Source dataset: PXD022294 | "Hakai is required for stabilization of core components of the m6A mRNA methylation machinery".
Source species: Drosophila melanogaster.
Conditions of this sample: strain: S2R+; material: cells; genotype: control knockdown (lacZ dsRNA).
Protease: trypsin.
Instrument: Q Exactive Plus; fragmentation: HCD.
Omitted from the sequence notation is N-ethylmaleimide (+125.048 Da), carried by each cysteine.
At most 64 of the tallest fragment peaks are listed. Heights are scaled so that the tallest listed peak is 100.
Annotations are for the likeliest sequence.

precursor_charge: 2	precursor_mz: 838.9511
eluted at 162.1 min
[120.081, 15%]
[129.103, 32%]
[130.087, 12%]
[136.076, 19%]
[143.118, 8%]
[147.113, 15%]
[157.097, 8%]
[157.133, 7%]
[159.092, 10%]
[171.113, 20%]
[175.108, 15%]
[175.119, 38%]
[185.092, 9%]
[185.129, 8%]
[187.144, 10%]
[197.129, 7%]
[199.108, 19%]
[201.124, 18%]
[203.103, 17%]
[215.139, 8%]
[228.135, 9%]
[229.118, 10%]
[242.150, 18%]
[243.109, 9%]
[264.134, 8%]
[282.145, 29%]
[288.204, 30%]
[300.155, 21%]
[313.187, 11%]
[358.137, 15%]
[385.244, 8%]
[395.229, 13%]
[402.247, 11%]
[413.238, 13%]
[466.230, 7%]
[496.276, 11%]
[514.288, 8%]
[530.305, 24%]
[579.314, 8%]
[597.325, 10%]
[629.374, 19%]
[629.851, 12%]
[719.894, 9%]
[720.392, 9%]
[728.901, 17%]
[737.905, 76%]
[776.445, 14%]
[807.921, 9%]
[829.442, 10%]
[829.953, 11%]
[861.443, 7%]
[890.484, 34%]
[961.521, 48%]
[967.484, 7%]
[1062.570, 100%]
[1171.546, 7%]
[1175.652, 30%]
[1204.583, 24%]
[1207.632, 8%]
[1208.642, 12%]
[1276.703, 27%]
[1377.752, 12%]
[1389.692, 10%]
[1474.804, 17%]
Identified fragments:
y9: 1062.570
y13++: 737.905
y8: 961.521
y1: 175.119
y7: 890.484
y2: 288.204
y10: 1175.652
b3-H2O: 282.145
y11: 1276.703
y4: 530.305
b3: 300.155
TP-CO internal: 171.113
y5: 629.374
TP internal: 199.108
y13-H2O++: 728.901
b2: 203.103
y13: 1474.804
a2: 175.108
imm F: 120.081
y6: 776.445
PTTL internal: 413.238
y11-H2O++: 629.851
y12: 1377.752
precursor-H2O++: 829.953
y3: 402.247
TL-CO internal: 187.144
b13: 1389.692
b6-H2O: 597.325
VQ internal: 228.135
b2-H2O: 185.092
QN internal: 243.109
TL internal: 215.139
PTTLT internal: 514.288
TL-H2O internal: 197.129
Proposed peptide: TTPTTLTANFVQNIR (high, 99%)
Chemical formula: C73H121N21O24; Calculated mass: 1675.8893 Da; Matched intensity: 68%; Cleavages seen: 13 of 14; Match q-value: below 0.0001; Precursor neutral mass: 1675.888 Da; Residues the ladder does not order: none